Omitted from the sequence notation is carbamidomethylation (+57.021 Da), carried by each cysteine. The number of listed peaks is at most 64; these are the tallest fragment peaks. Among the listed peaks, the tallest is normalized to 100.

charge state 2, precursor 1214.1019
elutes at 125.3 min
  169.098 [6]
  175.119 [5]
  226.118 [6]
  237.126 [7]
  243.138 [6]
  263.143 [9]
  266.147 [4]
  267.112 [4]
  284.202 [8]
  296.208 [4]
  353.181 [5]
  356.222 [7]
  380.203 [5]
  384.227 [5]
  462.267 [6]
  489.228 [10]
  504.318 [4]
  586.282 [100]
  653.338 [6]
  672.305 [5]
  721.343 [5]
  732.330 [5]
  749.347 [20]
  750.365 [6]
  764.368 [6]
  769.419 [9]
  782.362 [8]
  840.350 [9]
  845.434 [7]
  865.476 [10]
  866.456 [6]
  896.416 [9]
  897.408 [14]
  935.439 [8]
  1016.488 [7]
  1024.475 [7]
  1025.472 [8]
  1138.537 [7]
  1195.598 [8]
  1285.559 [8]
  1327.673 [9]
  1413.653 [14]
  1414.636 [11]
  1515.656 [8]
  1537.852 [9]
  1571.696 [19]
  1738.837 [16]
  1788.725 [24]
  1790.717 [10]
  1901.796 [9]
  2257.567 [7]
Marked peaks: [(175.119, "y1 +R"), (489.228, "y4 +PGC"), (586.282, "y5 +P"), (749.347, "y6 +Y"), (896.416, "y7 +F"), (1024.475, "y8 +Q"), (1413.653, "y12"), (1571.696, "y14 +GT"), (284.202, "b3 +VAL"), (732.330, "y6-17"), (243.138, "int(LE)"), (356.222, "int(LLE)"), (1025.472, "y8 M+1")]
Ranked matches:
  VALLELGCGTGANFQFYPPGCR (confident)
Molecular formula: C108H163N29O31S2 | Calculated monoisotopic mass: 2426.1511 Da | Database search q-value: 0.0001 | Protein match: Thiol S-methyltransferase TMT1B (TMT1B, Q6UX53) | Location: 72-93

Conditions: The sample is from Homo sapiens. Recorded for this sample: strain: HK-2; material: cells. The peptides result from digestion with trypsin. Spectra from Q Exactive, fragmentation method HCD.